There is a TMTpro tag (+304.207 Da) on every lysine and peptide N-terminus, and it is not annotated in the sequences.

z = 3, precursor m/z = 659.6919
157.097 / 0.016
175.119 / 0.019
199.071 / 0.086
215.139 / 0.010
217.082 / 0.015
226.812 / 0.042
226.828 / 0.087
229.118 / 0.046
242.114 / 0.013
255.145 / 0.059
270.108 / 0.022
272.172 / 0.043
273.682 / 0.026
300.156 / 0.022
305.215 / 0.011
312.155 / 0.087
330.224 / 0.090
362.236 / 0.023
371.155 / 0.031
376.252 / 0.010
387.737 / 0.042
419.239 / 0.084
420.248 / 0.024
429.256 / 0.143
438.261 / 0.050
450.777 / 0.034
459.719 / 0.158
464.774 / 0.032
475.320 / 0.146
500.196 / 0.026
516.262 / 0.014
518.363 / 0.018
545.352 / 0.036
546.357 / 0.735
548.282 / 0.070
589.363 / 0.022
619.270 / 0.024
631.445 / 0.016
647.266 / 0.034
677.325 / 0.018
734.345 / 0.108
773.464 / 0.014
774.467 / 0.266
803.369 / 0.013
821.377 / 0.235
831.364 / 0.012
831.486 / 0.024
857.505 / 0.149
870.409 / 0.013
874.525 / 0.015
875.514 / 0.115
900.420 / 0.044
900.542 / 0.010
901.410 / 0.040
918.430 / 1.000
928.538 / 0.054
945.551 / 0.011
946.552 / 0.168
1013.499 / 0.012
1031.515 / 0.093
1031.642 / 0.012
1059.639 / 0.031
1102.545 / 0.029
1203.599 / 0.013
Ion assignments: 175.12 -> y1 +R, 272.17 -> y2 +P, 419.24 -> y3 +F, 548.28 -> y4 +E, 677.33 -> y5 +E, 734.35 -> y6 +G, 821.38 -> y7 +S, 918.43 -> y8 +P, 459.72 -> y8 2+, 1031.52 -> y9 +L, 516.26 -> y9 2+, 1102.55 -> y10 +A, 1203.60 -> y11 +T, 362.24 -> b1 +G, 475.32 -> b2 +L, 546.36 -> b3 +A, 774.47 -> b5 +ID, 875.51 -> b6 +T, 946.55 -> b7 +A, 1059.64 -> b8 +L, 255.15 -> y2-NH3, 803.37 -> y7-H2O, 900.42 -> y8-H2O, 901.41 -> y8-NH3, 1013.50 -> y9-H2O, 857.51 -> b6-H2O, 928.54 -> b7-H2O, 518.36 -> a3, 1031.64 -> a8, 199.07 -> internal DT-H2O, 217.08 -> internal DT, 229.12 -> internal ID, 242.11 -> internal PSG, 300.16 -> internal AID, 371.16 -> internal PSGE, 500.20 -> internal PSGEE, 647.27 -> internal PSGEEF, 305.22 -> intact tag
First choice: GLAIDTALPSGEEFPR
Confidence: 99%
Modified residues: only the fixed ones
Chemical formula: C82[13C]7H142N20[15N]2O28
Monoisotopic mass: 1976.0539 Da
Precursor error: -0.0 ppm
Bonds covered: 14 of 15
Precursor neutral mass: 1976.054 Da
Stretches of unproven order: I4-D5

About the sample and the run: The sample was digested using trypsin. Measured on Orbitrap Fusion Lumos.